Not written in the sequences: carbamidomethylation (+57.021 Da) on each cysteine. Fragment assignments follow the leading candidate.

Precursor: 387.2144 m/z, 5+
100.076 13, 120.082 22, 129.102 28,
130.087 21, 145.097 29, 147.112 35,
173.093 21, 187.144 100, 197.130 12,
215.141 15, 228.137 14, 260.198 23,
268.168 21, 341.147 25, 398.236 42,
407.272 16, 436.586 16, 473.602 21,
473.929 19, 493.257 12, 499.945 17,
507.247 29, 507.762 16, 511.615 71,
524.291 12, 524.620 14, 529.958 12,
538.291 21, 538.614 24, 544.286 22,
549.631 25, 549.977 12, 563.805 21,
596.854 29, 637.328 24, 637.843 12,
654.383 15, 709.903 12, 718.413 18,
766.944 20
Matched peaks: y1 = 147.11, y2 = 260.20, y3 = 407.27, y9 2+ = 596.85, y9 3+ = 398.24, y10 3+ = 436.59, y12 3+ = 511.62, y13 3+ = 549.63, b2 = 173.09, y1-H2O = 129.10, y1-NH3 = 130.09, b3-H2O = 268.17, a2 = 145.10, PQD internal = 341.15, imm F = 120.08
Call: ATINPQDHRELHLFLK (very high, 99%)
Mods: none; Elemental formula: C87H138N26O24; Theoretical neutral mass: 1931.0377 Da; Backbone bonds with an ion: 8 of 15; Protein's organism: Homo sapiens; Measured neutral mass: 1931.036 Da; Order not fixed by the main ion series: A1-T2, P5-Q6, H8-L13

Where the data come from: Taxonomy: Homo sapiens. Protein cleavage by trypsin. The fragments were produced by HCD.